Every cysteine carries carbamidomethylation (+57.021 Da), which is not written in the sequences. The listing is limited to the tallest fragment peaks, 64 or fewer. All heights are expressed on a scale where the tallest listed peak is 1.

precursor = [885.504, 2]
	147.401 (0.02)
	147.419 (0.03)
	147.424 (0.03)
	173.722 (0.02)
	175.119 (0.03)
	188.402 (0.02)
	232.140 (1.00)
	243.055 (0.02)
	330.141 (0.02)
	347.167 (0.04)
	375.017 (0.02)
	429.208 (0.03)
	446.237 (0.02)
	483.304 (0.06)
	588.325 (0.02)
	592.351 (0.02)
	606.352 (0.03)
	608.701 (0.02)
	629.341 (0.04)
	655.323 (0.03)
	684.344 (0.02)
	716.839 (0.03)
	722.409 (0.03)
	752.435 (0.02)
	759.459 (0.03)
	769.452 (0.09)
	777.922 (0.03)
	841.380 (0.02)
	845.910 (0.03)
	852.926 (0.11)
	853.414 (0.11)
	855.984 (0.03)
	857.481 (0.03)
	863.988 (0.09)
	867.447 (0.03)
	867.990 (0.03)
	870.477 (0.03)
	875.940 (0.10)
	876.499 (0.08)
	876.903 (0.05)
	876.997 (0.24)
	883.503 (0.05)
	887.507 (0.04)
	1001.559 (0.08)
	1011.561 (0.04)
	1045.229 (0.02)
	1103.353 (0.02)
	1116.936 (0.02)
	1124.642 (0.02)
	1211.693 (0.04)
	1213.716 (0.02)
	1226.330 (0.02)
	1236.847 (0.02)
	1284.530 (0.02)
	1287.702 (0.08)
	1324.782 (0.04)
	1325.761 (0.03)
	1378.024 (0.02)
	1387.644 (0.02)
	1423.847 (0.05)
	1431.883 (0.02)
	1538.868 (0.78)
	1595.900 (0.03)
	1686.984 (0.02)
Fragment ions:
y(1)+ +R	175.119
y(2)+ +G	232.140
y(3)+ +D	347.167
y(4)+ +V	446.237
y(7)+ +PLL	769.452
y(8)+ +N	883.503
y(9)+ +Q	1011.561
y(10)+ +I	1124.642
y(11)+ +Y	1287.702
y(12)++ +R	722.409
b(4)+	483.304
b(6)+ +YI	759.459
b(7)+ +Q	887.507
b(8)+ +N	1001.559
b(10)+ +PL	1211.693
b(10)++	606.352
b(11)+ +L	1324.782
b(12)+ +V	1423.847
b(13)+ +D	1538.868
b(14)+ +G	1595.900
y(3)-NH3+	330.141
y(4)-NH3+	429.208
y(7)-NH3+	752.435
y(13)-NH3++	777.922
b(5)-NH3+	629.341
b(7)-NH3+	870.477
prec-H2O++	876.499
prec-NH3++	876.997
Hits:
* VVQRYIQNPLLVDGR, 99%
Modifications: none | Theoretical neutral mass: 1768.9948 Da | Observed mass: 1768.993 Da | Order not fixed by the main ion series: V1-Q3, P9-L10

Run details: The sample: run type: standard. The spectra were recorded with HCD fragmentation. No biological sample was used; the peptides were synthesised.